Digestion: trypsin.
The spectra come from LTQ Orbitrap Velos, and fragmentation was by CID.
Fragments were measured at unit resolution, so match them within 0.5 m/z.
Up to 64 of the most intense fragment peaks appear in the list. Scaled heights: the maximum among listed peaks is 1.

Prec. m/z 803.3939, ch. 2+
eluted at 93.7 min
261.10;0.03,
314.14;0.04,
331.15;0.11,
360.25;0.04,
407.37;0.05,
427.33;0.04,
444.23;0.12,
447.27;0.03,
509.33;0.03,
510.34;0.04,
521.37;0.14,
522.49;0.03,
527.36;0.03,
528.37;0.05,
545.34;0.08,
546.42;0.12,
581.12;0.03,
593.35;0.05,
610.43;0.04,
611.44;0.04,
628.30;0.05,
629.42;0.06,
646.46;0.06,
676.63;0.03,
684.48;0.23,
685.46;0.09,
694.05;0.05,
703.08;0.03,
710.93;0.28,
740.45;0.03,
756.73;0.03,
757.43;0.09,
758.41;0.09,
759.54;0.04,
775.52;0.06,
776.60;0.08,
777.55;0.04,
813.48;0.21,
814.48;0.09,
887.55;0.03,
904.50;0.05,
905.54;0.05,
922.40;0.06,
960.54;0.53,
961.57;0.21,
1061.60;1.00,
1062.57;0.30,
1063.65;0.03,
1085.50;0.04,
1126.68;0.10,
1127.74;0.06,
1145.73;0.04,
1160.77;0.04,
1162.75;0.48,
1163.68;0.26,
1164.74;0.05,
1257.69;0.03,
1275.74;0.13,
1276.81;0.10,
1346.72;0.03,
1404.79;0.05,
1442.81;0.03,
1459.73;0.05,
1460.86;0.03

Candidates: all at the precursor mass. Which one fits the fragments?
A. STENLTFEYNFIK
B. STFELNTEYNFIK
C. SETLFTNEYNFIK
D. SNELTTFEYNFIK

D
In terms of matched b and y ions, the counts are 13 for A, 9 for B, 9 for C and 19 for D.

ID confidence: 0.99
Fragment matches:
m/z 314.14: b3-NH3
m/z 331.15: b3
m/z 407.37: y3
m/z 427.33: b4-NH3
m/z 444.23: b4
m/z 521.37: y4
m/z 522.49: y4 iso1
m/z 527.36: b5-H2O
m/z 528.37: b5-NH3
m/z 545.34: b5
m/z 628.30: b6-H2O
m/z 646.46: b6
m/z 684.48: y5
m/z 685.46: y5 iso1
m/z 703.08: y11++
m/z 775.52: b7-H2O
m/z 813.48: y6
m/z 814.48: y6 iso1
m/z 904.50: b8-H2O
m/z 922.40: b8
m/z 960.54: y7
m/z 961.57: y7 iso1
m/z 1061.60: y8
m/z 1062.57: y8 iso1
m/z 1085.50: b9
m/z 1162.75: y9
m/z 1163.68: y9 iso1
m/z 1257.69: y10-H2O
m/z 1275.74: y10
m/z 1276.81: y10 iso1
m/z 1346.72: b11
m/z 1404.79: y11
m/z 1442.81: b12-NH3
m/z 1459.73: b12
m/z 1460.86: b12 iso1